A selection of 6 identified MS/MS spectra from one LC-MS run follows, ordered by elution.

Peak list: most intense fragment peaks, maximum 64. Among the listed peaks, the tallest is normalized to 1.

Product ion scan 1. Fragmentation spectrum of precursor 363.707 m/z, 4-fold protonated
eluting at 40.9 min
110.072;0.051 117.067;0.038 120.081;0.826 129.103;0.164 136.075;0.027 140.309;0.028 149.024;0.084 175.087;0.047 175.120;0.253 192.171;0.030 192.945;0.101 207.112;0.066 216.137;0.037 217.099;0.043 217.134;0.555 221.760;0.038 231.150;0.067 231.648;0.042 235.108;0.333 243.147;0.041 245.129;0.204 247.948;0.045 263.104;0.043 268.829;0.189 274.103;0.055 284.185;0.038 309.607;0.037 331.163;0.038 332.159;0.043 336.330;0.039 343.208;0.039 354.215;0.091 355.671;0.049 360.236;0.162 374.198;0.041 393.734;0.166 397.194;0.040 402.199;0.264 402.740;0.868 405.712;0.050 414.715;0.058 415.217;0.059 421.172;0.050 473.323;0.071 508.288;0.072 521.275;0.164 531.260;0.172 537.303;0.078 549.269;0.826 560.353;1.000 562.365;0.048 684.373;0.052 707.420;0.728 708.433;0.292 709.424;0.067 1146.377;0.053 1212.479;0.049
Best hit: KSDAFVPFSIGKR (confidence 99%)
Modified residues: none
Chemical formula: C67H106N18O18
Cleavages seen: 10 of 12
Precursor neutral mass: 1450.799 Da
Labelled peaks:
175.120: y1
360.236: y3
473.323: y4
560.353: y5
707.420: y6
354.215: y6++
402.740: y7++
268.829: y7+++
216.137: b2
331.163: b3
402.199: b4
549.269: b5
343.208: y3-NH3
393.734: y7-H2O++
531.260: b5-H2O
521.275: a5
207.112: internal FS-CO
217.099: internal FS-H2O
217.134: internal PF-CO
235.108: internal FS
245.129: internal PF
274.103: internal SDA
332.159: internal PFS
421.172: internal SDAF
120.081: immonium F

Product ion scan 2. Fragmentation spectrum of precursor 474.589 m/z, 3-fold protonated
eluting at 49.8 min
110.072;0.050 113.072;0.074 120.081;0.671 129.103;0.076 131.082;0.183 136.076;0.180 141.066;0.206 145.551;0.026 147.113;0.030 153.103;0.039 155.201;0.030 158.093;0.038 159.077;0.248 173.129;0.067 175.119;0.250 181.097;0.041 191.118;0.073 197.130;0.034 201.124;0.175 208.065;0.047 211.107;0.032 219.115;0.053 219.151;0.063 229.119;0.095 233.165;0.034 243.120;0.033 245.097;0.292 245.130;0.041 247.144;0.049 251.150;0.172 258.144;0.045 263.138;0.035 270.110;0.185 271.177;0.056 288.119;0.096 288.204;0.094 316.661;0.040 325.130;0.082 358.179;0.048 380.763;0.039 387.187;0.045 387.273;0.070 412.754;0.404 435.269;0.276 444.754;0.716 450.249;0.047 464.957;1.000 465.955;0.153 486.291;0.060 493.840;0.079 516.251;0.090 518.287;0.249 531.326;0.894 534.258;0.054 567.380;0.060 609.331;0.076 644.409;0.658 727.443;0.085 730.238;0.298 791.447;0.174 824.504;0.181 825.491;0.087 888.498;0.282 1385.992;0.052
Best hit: GTEVFPM(ox)LGSVLR (confidence 99%)
Modified residues: oxidation on M7
Chemical formula: C63H104N16O19S
Cleavages seen: 10 of 12
Precursor neutral mass: 1420.745 Da
Labelled peaks:
175.119: y1
288.204: y2
387.273: y3
531.326: y5
644.409: y6
791.447: y7
888.498: y8
444.754: y8++
518.287: y9++
159.077: b2
288.119: b3
387.187: b4
534.258: b5
158.093: y1-NH3
271.177: y2-NH3
727.443: y7-CH4SO
824.504: y8-CH4SO
412.754: y8-CH4SO++
486.291: y9-CH4SO++
141.066: b2-H2O
270.110: b3-H2O
516.251: b5-H2O
131.082: a2
201.124: internal EV-CO
211.107: internal EV-H2O
219.151: internal VF-CO
229.119: internal EV
245.097: internal PM(ox)
245.130: internal FP
247.144: internal VF
258.144: internal LGS
358.179: internal PM(ox)L
120.081: immonium F

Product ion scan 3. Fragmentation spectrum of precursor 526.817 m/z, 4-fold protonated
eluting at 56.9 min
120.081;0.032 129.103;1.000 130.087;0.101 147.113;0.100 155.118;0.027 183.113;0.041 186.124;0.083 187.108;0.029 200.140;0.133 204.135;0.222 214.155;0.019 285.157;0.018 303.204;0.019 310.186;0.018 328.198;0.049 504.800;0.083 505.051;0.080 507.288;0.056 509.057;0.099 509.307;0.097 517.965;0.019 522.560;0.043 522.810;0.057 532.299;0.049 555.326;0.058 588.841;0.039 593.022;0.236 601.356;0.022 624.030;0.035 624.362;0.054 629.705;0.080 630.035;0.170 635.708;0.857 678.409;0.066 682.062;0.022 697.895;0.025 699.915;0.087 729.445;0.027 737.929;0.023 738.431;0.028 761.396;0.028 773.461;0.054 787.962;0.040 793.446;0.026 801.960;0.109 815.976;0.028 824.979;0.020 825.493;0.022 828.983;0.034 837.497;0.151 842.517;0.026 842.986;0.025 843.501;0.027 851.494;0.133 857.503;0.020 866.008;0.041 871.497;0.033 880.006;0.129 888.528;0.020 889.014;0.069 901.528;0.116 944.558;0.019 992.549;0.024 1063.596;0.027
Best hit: AKQLLRFAIATLRDFGVGK (confidence 99%)
Modified residues: none
Chemical formula: C97H162N28O24
Cleavages seen: 13 of 18
Precursor neutral mass: 2103.239 Da
Labelled peaks:
147.113: y1
204.135: y2
303.204: y3
507.288: y5
992.549: y9
1063.596: y10
532.299: y10++
588.841: y11++
624.362: y12++
697.895: y13++
555.326: y15+++
593.022: y16+++
635.708: y17+++
678.409: y18+++
509.057: y18++++
200.140: b2
328.198: b3
901.528: b16++
601.356: b16+++
129.103: y1-H2O
130.087: y1-NH3
186.124: y2-H2O
187.108: y2-NH3
761.396: y7-NH3
183.113: b2-NH3
310.186: b3-H2O
522.560: precursor-NH3++++
120.081: immonium F
509.307: y18++++ 13C
522.810: precursor-NH3++++ 13C

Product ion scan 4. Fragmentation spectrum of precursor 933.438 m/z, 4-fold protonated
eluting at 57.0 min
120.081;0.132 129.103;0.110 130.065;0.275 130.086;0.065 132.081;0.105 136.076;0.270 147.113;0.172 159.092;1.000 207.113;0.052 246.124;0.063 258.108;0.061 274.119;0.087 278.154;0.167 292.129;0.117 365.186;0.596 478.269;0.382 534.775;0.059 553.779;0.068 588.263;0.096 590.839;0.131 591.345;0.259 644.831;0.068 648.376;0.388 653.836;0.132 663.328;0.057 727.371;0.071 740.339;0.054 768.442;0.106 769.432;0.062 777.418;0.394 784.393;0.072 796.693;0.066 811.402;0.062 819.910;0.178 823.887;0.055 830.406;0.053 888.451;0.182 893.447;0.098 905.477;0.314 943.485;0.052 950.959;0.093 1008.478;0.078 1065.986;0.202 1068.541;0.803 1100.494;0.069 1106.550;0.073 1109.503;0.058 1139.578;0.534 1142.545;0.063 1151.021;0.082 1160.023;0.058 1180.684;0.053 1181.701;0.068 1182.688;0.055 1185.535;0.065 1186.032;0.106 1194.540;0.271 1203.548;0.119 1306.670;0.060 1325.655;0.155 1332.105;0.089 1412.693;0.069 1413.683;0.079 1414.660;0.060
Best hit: KGEASDNKLYTVFNAFDDDSTSWAYQEGILSMK (confidence 99%)
Modified residues: none
Chemical formula: C165H244N40O57S
Cleavages seen: 24 of 32
Precursor neutral mass: 3729.723 Da
Labelled peaks:
147.113: y1
278.154: y2
365.186: y3
478.269: y4
648.376: y6
777.418: y7
905.477: y8
1068.541: y9
534.775: y9++
1139.578: y10
1325.655: y11
663.328: y11++
1412.693: y12
588.263: b6
830.406: b8
943.485: b9
1106.550: b10
553.779: b10++
1306.670: b12
653.836: b12++
727.371: b13++
784.393: b14++
819.910: b15++
893.447: b16++
950.959: b17++
1008.478: b18++
1065.986: b19++
1109.503: b20++
1160.023: b21++
1203.548: b22++
1332.105: b24++
129.103: y1-H2O
130.086: y1-NH3
888.451: y8-NH3
644.831: b12-H2O++
811.402: b15-NH3++
1100.494: b20-H2O++
1151.021: b21-H2O++
1194.540: b22-H2O++
246.124: internal SW-CO
258.108: internal QE
274.119: internal SW
292.129: internal YQ
120.081: immonium F
136.076: immonium Y
159.092: immonium W

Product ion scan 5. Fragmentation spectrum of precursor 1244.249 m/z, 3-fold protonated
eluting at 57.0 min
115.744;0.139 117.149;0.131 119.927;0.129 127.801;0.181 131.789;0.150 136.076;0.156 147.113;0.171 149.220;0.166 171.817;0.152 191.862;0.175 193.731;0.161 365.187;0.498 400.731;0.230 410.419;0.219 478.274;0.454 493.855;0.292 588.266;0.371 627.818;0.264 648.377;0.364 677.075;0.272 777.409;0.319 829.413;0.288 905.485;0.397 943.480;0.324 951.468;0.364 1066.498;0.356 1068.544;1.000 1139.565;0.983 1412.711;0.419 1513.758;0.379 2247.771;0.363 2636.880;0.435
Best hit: KGEASDNKLYTVFNAFDDDSTSWAYQEGILSMK (confidence 90%)
Modified residues: none
Chemical formula: C165H244N40O57S
Cleavages seen: 12 of 32
Precursor neutral mass: 3729.725 Da
Labelled peaks:
147.113: y1
365.187: y3
478.274: y4
648.377: y6
777.409: y7
905.485: y8
1068.544: y9
1139.565: y10
1412.711: y12
1513.758: y13
588.266: b6
943.480: b9
136.076: immonium Y

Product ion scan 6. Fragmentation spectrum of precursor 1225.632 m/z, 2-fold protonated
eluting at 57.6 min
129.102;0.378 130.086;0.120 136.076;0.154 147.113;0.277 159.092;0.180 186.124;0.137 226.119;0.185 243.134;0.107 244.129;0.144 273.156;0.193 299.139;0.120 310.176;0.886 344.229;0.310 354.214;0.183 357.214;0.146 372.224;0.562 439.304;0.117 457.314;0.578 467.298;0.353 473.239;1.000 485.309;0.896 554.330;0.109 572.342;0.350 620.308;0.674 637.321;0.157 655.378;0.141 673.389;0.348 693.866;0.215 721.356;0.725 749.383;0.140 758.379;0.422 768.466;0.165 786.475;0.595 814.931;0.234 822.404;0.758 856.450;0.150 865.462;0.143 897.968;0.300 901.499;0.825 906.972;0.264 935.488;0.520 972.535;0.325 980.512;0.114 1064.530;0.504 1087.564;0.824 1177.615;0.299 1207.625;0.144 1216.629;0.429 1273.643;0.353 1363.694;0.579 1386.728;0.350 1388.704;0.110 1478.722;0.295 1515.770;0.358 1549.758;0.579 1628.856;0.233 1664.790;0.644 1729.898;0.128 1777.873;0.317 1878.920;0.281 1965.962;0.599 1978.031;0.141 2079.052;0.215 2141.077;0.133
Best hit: KGSVISTLDADWLELTTFYYK (confidence 98%)
Modified residues: none
Chemical formula: C115H172N24O35
Cleavages seen: 19 of 20
Precursor neutral mass: 2449.249 Da
Labelled peaks:
147.113: y1
310.176: y2
473.239: y3
620.308: y4
721.356: y5
822.404: y6
935.488: y7
1064.530: y8
1177.615: y9
1363.694: y10
1478.722: y11
1549.758: y12
1664.790: y13
1777.873: y14
1878.920: y15
1965.962: y16
2079.052: y17
186.124: b2
273.156: b3
372.224: b4
485.309: b5
572.342: b6
673.389: b7
786.475: b8
901.499: b9
972.535: b10
1087.564: b11
1273.643: b12
637.321: b12++
1386.728: b13
693.866: b13++
1515.770: b14
1628.856: b15
814.931: b15++
1729.898: b16
865.462: b16++
1978.031: b18
2141.077: b19
129.102: y1-H2O
130.086: y1-NH3
354.214: b4-H2O
467.298: b5-H2O
554.330: b6-H2O
655.378: b7-H2O
768.466: b8-H2O
749.383: b14-H2O++
856.450: b16-H2O++
906.972: b17-H2O++
980.512: b18-H2O++
344.229: a4
457.314: a5
1216.629: precursor-H2O++
226.119: internal GSV-H2O
243.134: internal LE
244.129: internal GSV
357.214: internal GSVI
136.076: immonium Y
159.092: immonium W

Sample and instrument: Organism: Homo sapiens. Protease: trypsin. Tandem mass spectra were obtained by HCD.